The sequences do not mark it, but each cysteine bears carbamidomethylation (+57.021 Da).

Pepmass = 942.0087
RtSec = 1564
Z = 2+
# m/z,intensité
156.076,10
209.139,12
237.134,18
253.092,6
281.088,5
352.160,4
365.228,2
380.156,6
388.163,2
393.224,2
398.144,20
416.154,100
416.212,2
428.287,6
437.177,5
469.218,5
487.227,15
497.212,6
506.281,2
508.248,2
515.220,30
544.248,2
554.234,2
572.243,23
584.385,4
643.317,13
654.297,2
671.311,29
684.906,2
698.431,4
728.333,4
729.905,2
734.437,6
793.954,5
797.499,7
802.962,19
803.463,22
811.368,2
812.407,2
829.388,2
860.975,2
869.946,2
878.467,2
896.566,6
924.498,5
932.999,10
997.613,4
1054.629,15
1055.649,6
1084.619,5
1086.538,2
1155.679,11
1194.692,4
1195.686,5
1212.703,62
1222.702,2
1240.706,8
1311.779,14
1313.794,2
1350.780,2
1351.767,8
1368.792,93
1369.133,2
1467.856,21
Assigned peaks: 428.287: y(4); 584.385: y(5); 698.431: y(6); 797.499: y(7); 896.566: y(8); 997.613: y(9); 1054.629: y(10); 1155.679: y(11); 1212.703: y(12); 1311.779: y(13); 1368.792: y(14); 684.906: y(14)++; 1467.856: y(15); 734.437: y(15)++; 802.962: y(16)++; 416.154: b(3); 515.220: b(4); 572.243: b(5); 671.311: b(6); 728.333: b(7); 829.388: b(8); 1086.538: b(11); 812.407: b(16)++; 1194.692: y(12)-H2O; 1195.686: y(12)-NH3; 1350.780: y(14)-H2O; 1351.767: y(14)-NH3; 793.954: y(16)-H2O++; 398.144: b(3)-H2O; 497.212: b(4)-H2O; 554.234: b(5)-H2O; 811.368: b(8)-H2O; 388.163: a(3); 487.227: a(4); 544.248: a(5); 643.317: a(6); 932.999: precursor-H2O++; 209.139: int HV-CO; 237.134: int HV; 253.092: int DH; 352.160: int DHV; 393.224: int HVGV; 803.463: y(16)++ isotope
Candidates:
1. YDHVGVGTGTVVNRPAIK 99%
Mods: none
Calculated monoisotopic mass: 1882.0061 Da
Intensity explained: 89%
Neutral mass: 1882.003 Da
Order taken from the database: Y1-D2, P15-A16, I17-K18

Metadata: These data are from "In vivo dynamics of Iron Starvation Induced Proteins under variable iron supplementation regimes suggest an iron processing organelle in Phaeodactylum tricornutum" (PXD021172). The sample material stems from Phaeodactylum tricornutum. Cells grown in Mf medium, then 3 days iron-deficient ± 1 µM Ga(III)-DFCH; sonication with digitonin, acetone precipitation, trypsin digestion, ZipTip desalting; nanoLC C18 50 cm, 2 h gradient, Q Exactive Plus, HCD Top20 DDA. Conditions of this sample: material: cells. Protease for the digest: trypsin. The instrument used was Q Exactive Plus.